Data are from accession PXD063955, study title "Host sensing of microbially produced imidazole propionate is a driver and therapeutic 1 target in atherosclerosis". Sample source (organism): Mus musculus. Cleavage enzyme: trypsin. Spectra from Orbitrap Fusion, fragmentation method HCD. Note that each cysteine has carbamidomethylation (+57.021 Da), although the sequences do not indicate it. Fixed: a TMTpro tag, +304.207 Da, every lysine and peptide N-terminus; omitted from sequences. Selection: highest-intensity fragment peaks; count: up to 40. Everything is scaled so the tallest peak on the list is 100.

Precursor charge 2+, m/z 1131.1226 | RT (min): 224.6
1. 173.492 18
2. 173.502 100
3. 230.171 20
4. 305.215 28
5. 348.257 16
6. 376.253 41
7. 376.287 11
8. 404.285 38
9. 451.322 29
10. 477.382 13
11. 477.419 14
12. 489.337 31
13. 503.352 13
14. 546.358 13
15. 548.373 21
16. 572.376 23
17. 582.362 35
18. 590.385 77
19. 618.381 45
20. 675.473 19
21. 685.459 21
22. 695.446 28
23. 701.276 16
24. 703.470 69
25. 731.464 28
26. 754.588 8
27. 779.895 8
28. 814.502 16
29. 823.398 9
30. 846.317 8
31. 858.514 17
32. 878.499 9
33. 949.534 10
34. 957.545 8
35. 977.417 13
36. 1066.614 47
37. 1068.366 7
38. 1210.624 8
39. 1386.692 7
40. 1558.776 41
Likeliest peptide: ALTLPGSSENEYIMK
Match probability: 99%
Mods: only the fixed ones | Formula: C88[13C]14H167N19[15N]4O31S | Error: +1.6 ppm | Order taken from the database: P5-E11
Assigned peaks: tag ion 305.215; a1 348.257; b1 376.253; y1 451.322; b2 489.337; b3-H2O 572.376; y2 582.362; b3 590.385; a4 675.473; b4-H2O 685.459; y3 695.446; b4 703.470; y11++ 779.895; y4 858.514; y11 1558.776